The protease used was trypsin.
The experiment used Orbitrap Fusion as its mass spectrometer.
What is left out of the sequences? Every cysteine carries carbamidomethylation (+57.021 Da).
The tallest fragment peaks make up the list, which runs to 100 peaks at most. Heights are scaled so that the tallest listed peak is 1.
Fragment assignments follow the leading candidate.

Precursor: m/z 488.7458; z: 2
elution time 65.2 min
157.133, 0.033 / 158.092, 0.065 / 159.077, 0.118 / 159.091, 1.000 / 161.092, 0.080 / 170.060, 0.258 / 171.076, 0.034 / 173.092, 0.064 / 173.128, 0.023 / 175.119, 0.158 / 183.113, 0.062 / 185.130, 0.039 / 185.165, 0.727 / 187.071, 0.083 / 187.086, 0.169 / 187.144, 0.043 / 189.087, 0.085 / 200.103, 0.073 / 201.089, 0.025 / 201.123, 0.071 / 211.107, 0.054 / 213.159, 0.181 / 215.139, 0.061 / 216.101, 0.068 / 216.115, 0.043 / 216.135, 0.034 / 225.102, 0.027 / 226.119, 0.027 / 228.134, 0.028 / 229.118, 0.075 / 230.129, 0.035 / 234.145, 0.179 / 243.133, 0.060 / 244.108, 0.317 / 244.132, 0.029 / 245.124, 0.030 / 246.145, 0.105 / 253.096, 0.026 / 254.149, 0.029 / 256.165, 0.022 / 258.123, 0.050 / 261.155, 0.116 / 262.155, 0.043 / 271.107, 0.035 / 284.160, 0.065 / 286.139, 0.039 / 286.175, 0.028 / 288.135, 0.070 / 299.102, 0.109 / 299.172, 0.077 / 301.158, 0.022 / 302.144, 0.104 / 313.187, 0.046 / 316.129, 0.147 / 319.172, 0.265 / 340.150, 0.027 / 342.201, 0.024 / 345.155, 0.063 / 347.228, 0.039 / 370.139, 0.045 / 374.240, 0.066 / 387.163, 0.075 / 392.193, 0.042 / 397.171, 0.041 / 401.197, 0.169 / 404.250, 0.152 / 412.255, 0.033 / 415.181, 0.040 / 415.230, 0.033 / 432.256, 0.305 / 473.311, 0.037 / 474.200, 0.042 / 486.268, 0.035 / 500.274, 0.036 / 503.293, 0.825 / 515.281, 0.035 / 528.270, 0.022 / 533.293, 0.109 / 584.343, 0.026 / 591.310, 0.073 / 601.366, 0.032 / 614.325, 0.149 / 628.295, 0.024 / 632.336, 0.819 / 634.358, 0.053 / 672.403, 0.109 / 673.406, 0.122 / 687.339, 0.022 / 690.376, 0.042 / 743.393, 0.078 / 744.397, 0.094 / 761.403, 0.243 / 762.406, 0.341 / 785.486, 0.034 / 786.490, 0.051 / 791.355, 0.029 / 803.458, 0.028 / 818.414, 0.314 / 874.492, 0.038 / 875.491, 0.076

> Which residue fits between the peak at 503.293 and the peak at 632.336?
The gap comes to 129.043. The residue that fits is glutamate (E), residue mass 129.043.

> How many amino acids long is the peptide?
It contains 9 residues.

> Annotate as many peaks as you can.
175.119 y1 +R; 319.172 y3 +GS; 432.256 y4 +I; 503.293 y5 +A; 632.336 y6 +E; 818.414 y7 +W; 159.077 b2 +SA; 345.155 b3 +W; 474.200 b4 +E; 158.092 y1-NH3; 245.124 y2-NH3; 301.158 y3-H2O; 302.144 y3-NH3; 415.230 y4-NH3; 486.268 y5-NH3; 614.325 y6-H2O; 401.197 y7-NH3++; 157.133 int AI-CO; 173.092 int EA-CO; 185.130 int AI; 201.089 int EA; 230.129 int AW-CO; 258.123 int AW; 288.135 int WE-CO; 316.129 int WE; 387.163 int AWE; 159.091 imm(W)

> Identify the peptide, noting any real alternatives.
SAWEAIGSR (near certain, 99%)
Looks chimeric with: VIEVEGLSK (2+), giving 213.159 b2; 234.145 y2; 342.201 b3; 347.228 y3; 404.250 y4; 533.293 y5; 761.403 y7; 874.492 y8